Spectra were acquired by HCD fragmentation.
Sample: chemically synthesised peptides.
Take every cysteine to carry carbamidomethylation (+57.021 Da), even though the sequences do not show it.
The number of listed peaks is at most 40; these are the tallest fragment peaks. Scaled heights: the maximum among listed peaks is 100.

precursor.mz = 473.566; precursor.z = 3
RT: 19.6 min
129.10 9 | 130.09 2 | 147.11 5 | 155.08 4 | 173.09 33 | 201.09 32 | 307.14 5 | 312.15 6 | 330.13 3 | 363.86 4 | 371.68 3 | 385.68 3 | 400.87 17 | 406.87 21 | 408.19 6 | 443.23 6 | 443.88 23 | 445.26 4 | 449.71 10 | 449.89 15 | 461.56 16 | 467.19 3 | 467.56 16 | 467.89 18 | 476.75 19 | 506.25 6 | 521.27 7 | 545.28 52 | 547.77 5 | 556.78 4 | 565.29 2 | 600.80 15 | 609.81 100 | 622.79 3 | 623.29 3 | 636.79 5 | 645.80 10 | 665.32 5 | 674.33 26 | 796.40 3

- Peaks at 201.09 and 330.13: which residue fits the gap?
  A residue mass of 129.04, that of glutamate (E), matches the observed gap of 129.04.

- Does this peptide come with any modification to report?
  No reportable modification.

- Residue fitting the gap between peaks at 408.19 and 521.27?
  The spacing comes out at 113.08. That corresponds to leucine or isoleucine (L/I), residue mass 113.08.

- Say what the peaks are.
  147.11: y1 +K, 307.14: y2 +C, 408.19: y3 +T, 521.27: y4 +L, 796.40: y6 +FQ, 476.75: y7^2+ +R, 545.28: y8^2+ +H, 363.86: y8^3+, 609.81: y9^2+ +E, 406.87: y9^3+, 674.33: y10^2+ +E, 449.89: y10^3+, 201.09: b2 +AE, 330.13: b3 +E, 467.19: b4 +H, 623.29: b5 +R, 312.15: b5^2+, 385.68: b6^2+ +F, 449.71: b7^2+ +Q, 506.25: b8^2+ +L, 556.78: b9^2+ +T, 636.79: b10^2+ +C, 129.10: y1-H2O, 130.09: y1-NH3, 600.80: y9-H2O^2+, 665.32: y10-H2O^2+, 547.77: b9-H2O^2+, 173.09: a2, 467.56: prec-H2O^3+, 467.89: prec-NH3^3+

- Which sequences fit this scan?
  - AEEHRFQLTCK (99%)